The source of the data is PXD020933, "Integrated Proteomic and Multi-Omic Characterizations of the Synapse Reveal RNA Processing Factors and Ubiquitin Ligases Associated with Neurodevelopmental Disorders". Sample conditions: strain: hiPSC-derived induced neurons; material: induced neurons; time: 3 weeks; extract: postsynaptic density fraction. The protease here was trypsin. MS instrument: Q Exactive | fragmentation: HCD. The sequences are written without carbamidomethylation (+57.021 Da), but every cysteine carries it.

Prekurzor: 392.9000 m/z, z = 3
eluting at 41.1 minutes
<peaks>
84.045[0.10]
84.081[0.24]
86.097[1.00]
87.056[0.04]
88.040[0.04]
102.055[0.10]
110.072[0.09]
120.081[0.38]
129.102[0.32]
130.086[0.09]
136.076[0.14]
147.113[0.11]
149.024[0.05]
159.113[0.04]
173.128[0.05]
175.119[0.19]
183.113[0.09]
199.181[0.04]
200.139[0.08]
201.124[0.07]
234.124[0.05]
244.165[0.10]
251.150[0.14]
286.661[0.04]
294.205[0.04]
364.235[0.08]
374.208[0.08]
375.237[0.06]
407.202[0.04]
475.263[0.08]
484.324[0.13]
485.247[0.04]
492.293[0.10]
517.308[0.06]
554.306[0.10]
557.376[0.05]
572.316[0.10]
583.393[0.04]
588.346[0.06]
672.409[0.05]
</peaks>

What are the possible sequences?
LHLQLPTAQR (confidence 0.99)

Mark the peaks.
84.05 imm Q-NH3 | 86.10 imm L/I | 110.07 imm H | 175.12 y1 | 251.15 b2 | 286.66 y5++ | 364.24 b3 | 475.26 y4 | 492.29 b4 | 554.31 y5-H2O | 572.32 y5 | 588.35 b5-NH3

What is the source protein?
TNF receptor-associated factor 6 (TRAF6, Q9Y4K3, Homo sapiens), residues 393 to 402 (other genes whose proteins hold it: 1).

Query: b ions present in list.
b2, b3 and b4.

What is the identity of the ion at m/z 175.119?
The signal at m/z 175.119 corresponds to y1, namely the last residue (R), charge 1+.

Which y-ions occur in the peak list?
y1, y4 and y5.